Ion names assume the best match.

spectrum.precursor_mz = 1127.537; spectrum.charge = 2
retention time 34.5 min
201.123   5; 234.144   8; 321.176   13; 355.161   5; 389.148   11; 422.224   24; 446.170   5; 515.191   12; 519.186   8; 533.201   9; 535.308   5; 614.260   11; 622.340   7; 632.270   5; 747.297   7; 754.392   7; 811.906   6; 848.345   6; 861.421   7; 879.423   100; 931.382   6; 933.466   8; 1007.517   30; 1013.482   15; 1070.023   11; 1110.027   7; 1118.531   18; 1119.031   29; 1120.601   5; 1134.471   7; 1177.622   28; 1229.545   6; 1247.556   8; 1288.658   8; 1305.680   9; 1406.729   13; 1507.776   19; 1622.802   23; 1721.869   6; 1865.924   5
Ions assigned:
y2 234.144
y3 321.176
y4 422.224
y5 535.308
y6 622.340
y8 879.423
y9 1007.517
y10 1120.601
y11 1177.622
y12 1305.680
y13 1406.729
y14 1507.776
y14++ 754.392
y15 1622.802
y15++ 811.906
y16 1721.869
y18 1865.924
y18++ 933.466
y19++ 1013.482
y20++ 1070.023
b3 389.148
b4 446.170
b5 533.201
b6 632.270
b7 747.297
b8 848.345
b11 1134.471
b12 1247.556
y12-NH3 1288.658
b5-H2O 515.191
b6-H2O 614.260
b9-H2O 931.382
b12-H2O 1229.545
a2 201.123
p-H2O++ 1118.531
p-NH3++ 1119.031
Sequences that fit:
#1 DLC(+57.02)GSVN(+0.98)TTQGLKPC(+57.02)SITSSK (prob. 99%)
Formula: C91H156N26O36S2 | Monoisotopic mass: 2253.0617 Da | Measured neutral mass: 2253.059 Da | Order taken from the database: P14-C15, S20-K21

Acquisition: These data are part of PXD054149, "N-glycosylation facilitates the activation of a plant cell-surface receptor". The sample material stems from Arabidopsis thaliana. The sample: material: seedlings, MIK2-HA gel band; genotype: 35S::MIK2-HA overexpression; time: 2 weeks; medium: 1/2 MS plates; extract: anti-HA immunoprecipitation, in-gel trypsin digest. Protease: trypsin. These are HCD spectra acquired on Orbitrap Fusion Lumos.